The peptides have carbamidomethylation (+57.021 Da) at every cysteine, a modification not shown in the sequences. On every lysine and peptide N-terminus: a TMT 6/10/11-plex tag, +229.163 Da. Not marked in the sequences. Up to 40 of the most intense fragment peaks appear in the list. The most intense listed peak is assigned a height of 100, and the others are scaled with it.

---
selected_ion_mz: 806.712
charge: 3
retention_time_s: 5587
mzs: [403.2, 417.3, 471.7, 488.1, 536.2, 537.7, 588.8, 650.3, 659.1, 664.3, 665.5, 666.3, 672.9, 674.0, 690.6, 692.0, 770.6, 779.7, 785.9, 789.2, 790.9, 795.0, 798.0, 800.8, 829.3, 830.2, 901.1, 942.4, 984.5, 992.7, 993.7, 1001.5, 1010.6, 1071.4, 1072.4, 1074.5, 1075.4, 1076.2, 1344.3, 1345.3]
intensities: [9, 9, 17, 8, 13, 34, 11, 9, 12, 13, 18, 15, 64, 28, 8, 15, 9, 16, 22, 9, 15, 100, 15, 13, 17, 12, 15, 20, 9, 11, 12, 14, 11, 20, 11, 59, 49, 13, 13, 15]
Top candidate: ASM[+15.9949]MYLEN[+0.9840]GTPDTAAMALER 45%; ASMM[+15.9949]YLEN[+0.9840]GTPDTAAMALER 40%
The doubt is over which residue is modified.
Neutral mass: 2417.114 Da
Assigned peaks, taking the likeliest candidate:
ion	m/z
y(3) +LER	417.3
y(4) +A	488.1
y(10)	1074.5
y(10)++	537.7
y(11)++ +T	588.8
y(15)++	795.0
b(5)	829.3
b(7) +LE	1071.4
b(7)++	536.2
b(10)++ +N[+0.9840]GT	672.9
b(17)++	1001.5
b(6) or y(17)++	942.4
precursor-H2O+++	800.8
b(7) iso1	1072.4
y(10) iso1	1075.4

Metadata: Species listed for the study: Homo sapiens and Mus musculus. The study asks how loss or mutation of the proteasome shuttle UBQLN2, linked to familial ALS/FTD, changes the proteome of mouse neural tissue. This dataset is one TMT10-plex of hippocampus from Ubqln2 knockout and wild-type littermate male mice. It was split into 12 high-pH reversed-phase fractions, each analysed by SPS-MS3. Recorded for this sample: material: hippocampus; tmt channels: Ubqln2 knockout and wild type littermates mixed; method: TMT10-plex SPS-MS3, Orbitrap Fusion; fraction: 1. Enzymatic digestion was performed using trypsin. Fragmentation by CID. Fragments were measured at unit resolution, so match them within 0.5 m/z.